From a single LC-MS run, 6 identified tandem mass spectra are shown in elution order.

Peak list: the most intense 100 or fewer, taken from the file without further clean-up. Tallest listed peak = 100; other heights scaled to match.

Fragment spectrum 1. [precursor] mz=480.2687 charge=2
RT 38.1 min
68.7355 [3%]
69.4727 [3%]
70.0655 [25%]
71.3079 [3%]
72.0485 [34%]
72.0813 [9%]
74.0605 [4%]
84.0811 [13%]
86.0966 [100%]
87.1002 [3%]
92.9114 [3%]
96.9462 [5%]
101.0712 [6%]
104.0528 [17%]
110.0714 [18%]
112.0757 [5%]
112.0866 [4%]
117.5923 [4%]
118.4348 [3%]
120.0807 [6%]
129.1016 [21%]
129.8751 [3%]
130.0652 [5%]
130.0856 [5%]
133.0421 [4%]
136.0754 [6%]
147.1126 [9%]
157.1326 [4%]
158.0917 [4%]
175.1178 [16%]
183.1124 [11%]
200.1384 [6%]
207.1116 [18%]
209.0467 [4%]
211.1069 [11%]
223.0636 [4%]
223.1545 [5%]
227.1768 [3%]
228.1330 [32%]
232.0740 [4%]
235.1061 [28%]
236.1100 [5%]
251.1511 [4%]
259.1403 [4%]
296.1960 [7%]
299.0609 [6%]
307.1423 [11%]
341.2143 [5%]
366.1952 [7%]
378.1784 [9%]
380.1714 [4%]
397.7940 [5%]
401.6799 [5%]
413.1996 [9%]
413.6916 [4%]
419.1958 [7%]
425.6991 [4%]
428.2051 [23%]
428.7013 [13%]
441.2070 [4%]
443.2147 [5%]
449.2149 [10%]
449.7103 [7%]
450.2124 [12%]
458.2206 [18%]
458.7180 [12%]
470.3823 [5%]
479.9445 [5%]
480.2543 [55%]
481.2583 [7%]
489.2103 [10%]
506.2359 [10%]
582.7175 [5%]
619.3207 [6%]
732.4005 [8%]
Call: LNLLQAC(cam)K
Est. probability: 0.99
Alternatives: none in contention
Peak annotations: [(84.0811, "imm K-NH3"), (86.0966, "imm L/I"), (87.1002, "imm L/I 13C"), (101.0712, "imm Q"), (129.1016, "y1-H2O+"), (130.0856, "y1-NH3+"), (133.0421, "imm C(cam)"), (147.1126, "y1+"), (200.1384, "a2+"), (211.1069, "b2-NH3+"), (228.1330, "b2+"), (307.1423, "y2+"), (341.2143, "b3+"), (378.1784, "y3+"), (489.2103, "y4-NH3+"), (506.2359, "y4+"), (619.3207, "y5+"), (732.4005, "y6+")]

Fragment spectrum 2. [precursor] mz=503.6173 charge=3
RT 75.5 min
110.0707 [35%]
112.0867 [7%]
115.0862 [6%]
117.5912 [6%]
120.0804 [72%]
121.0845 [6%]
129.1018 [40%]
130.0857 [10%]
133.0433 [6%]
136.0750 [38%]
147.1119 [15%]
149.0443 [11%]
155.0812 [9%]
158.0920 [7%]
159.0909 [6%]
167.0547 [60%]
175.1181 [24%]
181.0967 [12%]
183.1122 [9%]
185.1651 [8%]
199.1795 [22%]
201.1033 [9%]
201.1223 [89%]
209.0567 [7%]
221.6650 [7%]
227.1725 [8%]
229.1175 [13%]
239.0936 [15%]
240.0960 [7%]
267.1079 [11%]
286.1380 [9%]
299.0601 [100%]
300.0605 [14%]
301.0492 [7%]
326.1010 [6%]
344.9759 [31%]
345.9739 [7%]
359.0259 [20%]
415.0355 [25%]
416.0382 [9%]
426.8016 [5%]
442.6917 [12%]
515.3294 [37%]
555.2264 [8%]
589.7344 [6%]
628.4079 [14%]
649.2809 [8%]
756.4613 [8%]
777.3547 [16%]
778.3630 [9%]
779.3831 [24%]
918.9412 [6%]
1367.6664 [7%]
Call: LIEANPDQLGGLLR
Est. probability: 0.90
Alternatives: none in contention
Peak annotations: [(112.0867, "imm R-NH3"), (158.0920, "y1-NH3+"), (175.1181, "y1+"), (199.1795, "a2+"), (227.1725, "b2+"), (515.3294, "y5+"), (628.4079, "y6+"), (756.4613, "y7+")]

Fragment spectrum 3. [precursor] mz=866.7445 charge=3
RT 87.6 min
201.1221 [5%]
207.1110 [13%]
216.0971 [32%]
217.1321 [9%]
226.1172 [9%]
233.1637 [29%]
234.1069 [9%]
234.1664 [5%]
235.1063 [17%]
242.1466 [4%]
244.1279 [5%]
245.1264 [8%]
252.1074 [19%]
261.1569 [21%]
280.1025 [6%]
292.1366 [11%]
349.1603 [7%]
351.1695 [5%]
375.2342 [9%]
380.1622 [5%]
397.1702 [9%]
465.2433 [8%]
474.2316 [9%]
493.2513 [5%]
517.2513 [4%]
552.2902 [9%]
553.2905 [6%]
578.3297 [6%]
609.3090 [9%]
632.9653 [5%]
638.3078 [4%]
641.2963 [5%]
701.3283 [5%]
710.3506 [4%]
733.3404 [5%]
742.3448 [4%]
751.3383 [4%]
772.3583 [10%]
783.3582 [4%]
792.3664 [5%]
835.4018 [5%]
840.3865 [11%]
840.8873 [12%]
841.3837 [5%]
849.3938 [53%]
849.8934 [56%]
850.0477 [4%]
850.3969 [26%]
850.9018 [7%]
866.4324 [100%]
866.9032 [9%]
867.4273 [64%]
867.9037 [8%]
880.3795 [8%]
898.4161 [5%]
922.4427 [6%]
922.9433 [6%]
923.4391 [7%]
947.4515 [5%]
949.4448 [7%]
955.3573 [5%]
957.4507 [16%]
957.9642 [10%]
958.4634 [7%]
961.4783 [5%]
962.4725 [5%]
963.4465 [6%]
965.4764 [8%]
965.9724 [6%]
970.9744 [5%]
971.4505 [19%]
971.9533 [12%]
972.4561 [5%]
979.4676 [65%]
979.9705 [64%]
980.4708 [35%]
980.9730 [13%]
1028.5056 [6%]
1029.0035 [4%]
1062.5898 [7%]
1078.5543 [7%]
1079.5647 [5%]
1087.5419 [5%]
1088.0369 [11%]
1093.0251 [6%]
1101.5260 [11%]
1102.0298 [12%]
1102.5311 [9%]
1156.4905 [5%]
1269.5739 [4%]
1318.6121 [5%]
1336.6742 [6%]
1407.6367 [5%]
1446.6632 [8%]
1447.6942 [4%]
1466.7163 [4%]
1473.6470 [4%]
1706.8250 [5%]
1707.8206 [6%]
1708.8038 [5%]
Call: LFPGHGPATTVEEELQHNPFYAGS
Est. probability: 0.90
Alternatives: none in contention
Peak annotations: [(216.0971, "y3-H2O+"), (226.1172, "int(GPA)"), (233.1637, "a2+"), (234.1069, "y3+"), (234.1664, "a2+ 13C"), (252.1074, "int(GHG)"), (261.1569, "b2+"), (292.1366, "int(PGH)"), (349.1603, "int(HNP)"), (380.1622, "int(QHN)"), (397.1702, "y4+"), (493.2513, "int(LQHN)"), (517.2513, "int(PGHGPA)"), (552.2902, "b5+"), (553.2905, "b5+ 13C"), (609.3090, "b6+"), (641.2963, "y6+"), (733.3404, "b14++"), (922.4427, "b17++"), (922.9433, "b17++ 13C"), (923.4391, "b17++ 13C2"), (961.4783, "b10-H2O+"), (979.4676, "b18++"), (979.9705, "b18++ 13C"), (980.4708, "b18++ 13C2"), (980.9730, "b18++ 13C3"), (1078.5543, "b11+"), (1079.5647, "b11+ 13C"), (1093.0251, "b20-NH3++"), (1101.5260, "b20++"), (1102.0298, "b20++ 13C"), (1102.5311, "b20++ 13C2"), (1318.6121, "b13-H2O+"), (1447.6942, "b14-H2O+"), (1706.8250, "b16+"), (1707.8206, "b16+ 13C")]

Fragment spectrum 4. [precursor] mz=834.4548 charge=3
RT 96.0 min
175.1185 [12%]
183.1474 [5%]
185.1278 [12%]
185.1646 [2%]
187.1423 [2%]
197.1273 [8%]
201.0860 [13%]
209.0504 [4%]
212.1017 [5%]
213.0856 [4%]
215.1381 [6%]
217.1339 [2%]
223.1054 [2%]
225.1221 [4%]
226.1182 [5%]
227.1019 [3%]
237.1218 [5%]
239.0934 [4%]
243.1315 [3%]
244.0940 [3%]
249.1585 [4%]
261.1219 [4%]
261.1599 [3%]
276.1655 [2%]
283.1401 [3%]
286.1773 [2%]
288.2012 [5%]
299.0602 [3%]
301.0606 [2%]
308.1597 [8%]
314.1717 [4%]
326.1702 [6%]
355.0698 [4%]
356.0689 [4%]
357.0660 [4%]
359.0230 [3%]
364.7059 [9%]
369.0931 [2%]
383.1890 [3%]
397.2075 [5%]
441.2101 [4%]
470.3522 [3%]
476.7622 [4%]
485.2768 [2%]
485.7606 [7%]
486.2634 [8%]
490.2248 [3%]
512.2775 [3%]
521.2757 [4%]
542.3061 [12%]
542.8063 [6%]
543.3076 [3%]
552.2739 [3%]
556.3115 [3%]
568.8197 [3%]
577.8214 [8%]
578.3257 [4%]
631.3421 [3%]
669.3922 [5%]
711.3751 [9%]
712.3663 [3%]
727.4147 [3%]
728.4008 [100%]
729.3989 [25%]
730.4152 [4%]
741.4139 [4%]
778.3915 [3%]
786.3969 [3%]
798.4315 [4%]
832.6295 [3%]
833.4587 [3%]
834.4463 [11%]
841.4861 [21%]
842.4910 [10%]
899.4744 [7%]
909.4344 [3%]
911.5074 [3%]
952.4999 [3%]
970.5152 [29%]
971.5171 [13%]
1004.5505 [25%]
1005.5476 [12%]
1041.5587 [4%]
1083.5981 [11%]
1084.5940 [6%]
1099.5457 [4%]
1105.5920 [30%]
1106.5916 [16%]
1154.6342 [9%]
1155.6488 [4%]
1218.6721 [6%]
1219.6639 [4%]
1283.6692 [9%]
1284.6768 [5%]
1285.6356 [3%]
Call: ALGDAKIETALAEITYIPQNTIR
Est. probability: 0.99
Alternatives: none in contention
Peak annotations: [(175.1185, "y1+"), (185.1278, "b2+"), (187.1423, "int(IT-CO)"), (197.1273, "int(IT-H2O)"), (201.0860, "int(AE)"), (215.1381, "int(IT)"), (225.1221, "int(IE-H2O)"), (226.1182, "int(PQ)"), (243.1315, "int(IE)"), (288.2012, "y2+"), (314.1717, "int(LAE)"), (364.7059, "y6++"), (441.2101, "int(PQNT)"), (476.7622, "b10-H2O++"), (485.2768, "y4-H2O+"), (485.7606, "b10++"), (486.2634, "y4-NH3+"), (542.3061, "b11++"), (542.8063, "b11++ 13C"), (543.3076, "b11++ 13C2"), (556.3115, "b6+"), (568.8197, "b12-H2O++"), (577.8214, "b12++"), (578.3257, "b12++ 13C"), (631.3421, "y5+"), (669.3922, "b7+"), (711.3751, "y6-NH3+"), (728.4008, "y6+"), (729.3989, "y6+ 13C"), (798.4315, "b8+"), (841.4861, "y7+"), (842.4910, "y7+ 13C"), (899.4744, "b9+"), (952.4999, "b10-H2O+"), (970.5152, "b10+"), (971.5171, "b10+ 13C"), (1004.5505, "y8+"), (1005.5476, "y8+ 13C"), (1083.5981, "b11+"), (1084.5940, "b11+ 13C"), (1105.5920, "y9+"), (1106.5916, "y9+ 13C"), (1154.6342, "b12+"), (1218.6721, "y10+"), (1283.6692, "b13+"), (1284.6768, "b13+ 13C")]

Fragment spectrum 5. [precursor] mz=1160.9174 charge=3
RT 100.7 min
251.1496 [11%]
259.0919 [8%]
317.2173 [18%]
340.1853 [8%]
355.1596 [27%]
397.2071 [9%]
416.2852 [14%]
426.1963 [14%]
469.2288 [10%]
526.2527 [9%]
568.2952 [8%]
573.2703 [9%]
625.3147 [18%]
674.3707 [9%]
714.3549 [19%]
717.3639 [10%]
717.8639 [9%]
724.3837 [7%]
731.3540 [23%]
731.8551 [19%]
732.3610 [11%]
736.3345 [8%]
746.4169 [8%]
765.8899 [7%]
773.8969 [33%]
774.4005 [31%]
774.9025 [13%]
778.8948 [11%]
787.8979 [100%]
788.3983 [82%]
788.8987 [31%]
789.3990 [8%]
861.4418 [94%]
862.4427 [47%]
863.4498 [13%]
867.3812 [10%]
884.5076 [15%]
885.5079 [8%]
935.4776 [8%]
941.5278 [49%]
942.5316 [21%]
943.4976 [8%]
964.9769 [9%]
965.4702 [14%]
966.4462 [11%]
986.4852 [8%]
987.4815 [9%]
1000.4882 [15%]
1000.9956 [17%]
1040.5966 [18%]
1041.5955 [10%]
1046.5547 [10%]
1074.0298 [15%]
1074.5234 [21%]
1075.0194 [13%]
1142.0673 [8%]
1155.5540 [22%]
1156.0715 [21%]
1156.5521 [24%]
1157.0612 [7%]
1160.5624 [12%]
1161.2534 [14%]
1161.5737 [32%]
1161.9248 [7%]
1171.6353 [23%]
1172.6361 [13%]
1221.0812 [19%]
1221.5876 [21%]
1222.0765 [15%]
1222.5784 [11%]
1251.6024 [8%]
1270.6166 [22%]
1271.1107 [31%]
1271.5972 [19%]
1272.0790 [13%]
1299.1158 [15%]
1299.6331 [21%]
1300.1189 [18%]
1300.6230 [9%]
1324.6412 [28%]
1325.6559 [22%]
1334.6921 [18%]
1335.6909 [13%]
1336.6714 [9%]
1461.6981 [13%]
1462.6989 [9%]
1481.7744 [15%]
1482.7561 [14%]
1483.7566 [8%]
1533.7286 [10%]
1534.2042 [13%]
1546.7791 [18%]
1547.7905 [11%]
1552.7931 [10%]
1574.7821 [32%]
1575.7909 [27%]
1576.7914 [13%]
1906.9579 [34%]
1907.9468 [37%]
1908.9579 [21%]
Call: SFREILDGKYDHLPEQAFYMVGPIEEVVAK
Est. probability: 0.99
Alternatives: none in contention
Peak annotations: [(251.1496, "int(HL)"), (259.0919, "int(EE)"), (317.2173, "y3+"), (340.1853, "int(LPE)"), (355.1596, "int(PEQ)"), (397.2071, "int(GPIE)"), (416.2852, "y4+"), (426.1963, "int(PEQA)"), (469.2288, "int(PIEE)"), (568.2952, "int(PIEEV)"), (674.3707, "y6+"), (731.3540, "b12++"), (731.8551, "b12++ 13C"), (732.3610, "b12++ 13C2"), (746.4169, "b6+"), (778.8948, "b13-H2O++"), (787.8979, "b13++"), (788.3983, "b13++ 13C"), (788.8987, "b13++ 13C2"), (789.3990, "b13++ 13C3"), (861.4418, "b7+"), (862.4427, "b7+ 13C"), (863.4498, "b7+ 13C2"), (884.5076, "y8+"), (885.5079, "y8+ 13C"), (941.5278, "y9+"), (942.5316, "y9+ 13C"), (964.9769, "b16++"), (965.4702, "b16++ 13C"), (1000.4882, "b17++"), (1000.9956, "b17++ 13C"), (1040.5966, "y10+"), (1041.5955, "y10+ 13C"), (1046.5547, "b9+"), (1074.0298, "b18++"), (1074.5234, "b18++ 13C"), (1075.0194, "b18++ 13C2"), (1155.5540, "b19++"), (1171.6353, "y11+"), (1172.6361, "y11+ 13C"), (1221.0812, "b20++"), (1221.5876, "b20++ 13C"), (1270.6166, "b21++"), (1271.1107, "b21++ 13C"), (1299.1158, "b22++"), (1324.6412, "b11+"), (1325.6559, "b11+ 13C"), (1334.6921, "y12+"), (1335.6909, "y12+ 13C"), (1461.6981, "b12+"), (1462.6989, "b12+ 13C"), (1481.7744, "y13+"), (1552.7931, "y14+"), (1574.7821, "b13+"), (1575.7909, "b13+ 13C"), (1576.7914, "b13+ 13C2"), (1906.9579, "y17+"), (1907.9468, "y17+ 13C"), (1908.9579, "y17+ 13C2")]

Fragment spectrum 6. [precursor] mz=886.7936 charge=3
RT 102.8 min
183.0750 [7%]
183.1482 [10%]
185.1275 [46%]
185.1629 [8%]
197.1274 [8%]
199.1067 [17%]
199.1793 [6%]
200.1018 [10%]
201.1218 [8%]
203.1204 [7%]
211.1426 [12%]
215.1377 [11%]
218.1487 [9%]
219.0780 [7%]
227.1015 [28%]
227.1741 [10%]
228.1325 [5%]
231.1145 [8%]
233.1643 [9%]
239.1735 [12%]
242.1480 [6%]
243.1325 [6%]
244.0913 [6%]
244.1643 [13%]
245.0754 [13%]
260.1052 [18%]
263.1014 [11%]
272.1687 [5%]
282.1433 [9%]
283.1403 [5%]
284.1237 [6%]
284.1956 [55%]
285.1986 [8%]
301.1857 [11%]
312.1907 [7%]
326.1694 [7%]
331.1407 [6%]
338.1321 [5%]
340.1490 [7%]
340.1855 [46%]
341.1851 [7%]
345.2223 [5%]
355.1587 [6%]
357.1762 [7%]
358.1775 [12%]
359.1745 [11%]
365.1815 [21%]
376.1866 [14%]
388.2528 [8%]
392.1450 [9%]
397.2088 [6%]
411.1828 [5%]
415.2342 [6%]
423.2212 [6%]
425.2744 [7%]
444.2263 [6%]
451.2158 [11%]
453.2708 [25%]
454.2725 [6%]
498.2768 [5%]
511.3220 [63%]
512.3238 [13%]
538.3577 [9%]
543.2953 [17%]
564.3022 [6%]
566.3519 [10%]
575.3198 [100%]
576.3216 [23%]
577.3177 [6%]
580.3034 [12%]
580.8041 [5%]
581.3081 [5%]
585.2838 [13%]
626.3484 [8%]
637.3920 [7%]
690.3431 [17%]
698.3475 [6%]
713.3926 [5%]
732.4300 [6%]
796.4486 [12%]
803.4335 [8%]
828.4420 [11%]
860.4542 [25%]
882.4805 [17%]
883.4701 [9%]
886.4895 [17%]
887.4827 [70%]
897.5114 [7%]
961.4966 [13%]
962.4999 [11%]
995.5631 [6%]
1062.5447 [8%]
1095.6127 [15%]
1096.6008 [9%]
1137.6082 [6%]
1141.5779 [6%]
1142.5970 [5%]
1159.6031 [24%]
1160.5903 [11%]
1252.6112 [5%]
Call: ALVMQPEIILFDEPTTGLDPLM(ox)AK
Est. probability: 0.99
Alternatives: none in contention
Peak annotations: [(185.1275, "b2+"), (201.1218, "y2-NH3+"), (218.1487, "y2+"), (284.1956, "b3+"), (285.1986, "b3+ 13C"), (301.1857, "y3-CH4SO+"), (326.1694, "int(LDP)"), (340.1855, "int(PEI)"), (341.1851, "int(PEI) 13C"), (355.1587, "int(QPE)"), (357.1762, "int(PTTG)"), (358.1775, "int(PLM(ox))"), (359.1745, "int(VMQ)"), (365.1815, "y3+"), (376.1866, "int(LFD)"), (392.1450, "int(FDE)"), (415.2342, "b4+"), (453.2708, "int(PEII)"), (454.2725, "int(PEII) 13C"), (511.3220, "y5-CH4SO+"), (512.3238, "y5-CH4SO+ 13C"), (543.2953, "b5+"), (566.3519, "int(PEIIL)"), (575.3198, "y5+"), (576.3216, "y5+ 13C"), (580.3034, "y11++"), (580.8041, "y11++ 13C"), (581.3081, "y11++ 13C2"), (585.2838, "int(PTTGLD)"), (626.3484, "y6-CH4SO+"), (690.3431, "y6+"), (796.4486, "y8-CH4SO+"), (803.4335, "y7+"), (860.4542, "y8+"), (882.4805, "b8+"), (961.4966, "y9+"), (962.4999, "y9+ 13C"), (995.5631, "b9+"), (1062.5447, "y10+"), (1141.5779, "y11-H2O+"), (1159.6031, "y11+")]

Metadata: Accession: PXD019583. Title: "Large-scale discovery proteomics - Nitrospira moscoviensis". Organism: Nitrospira moscoviensis. Sample conditions: run type: fraction series; strain: M-1; genome: NZ_CP011801.1; material: cells; medium: NOB mineral salts medium with nitrite; setting: membrane bioreactor, steady state; extract: soluble protein fraction, high pH reversed-phase fractionated; fraction: high pH fraction 6. The proteins underwent trypsin digestion. Instrument = Q Exactive.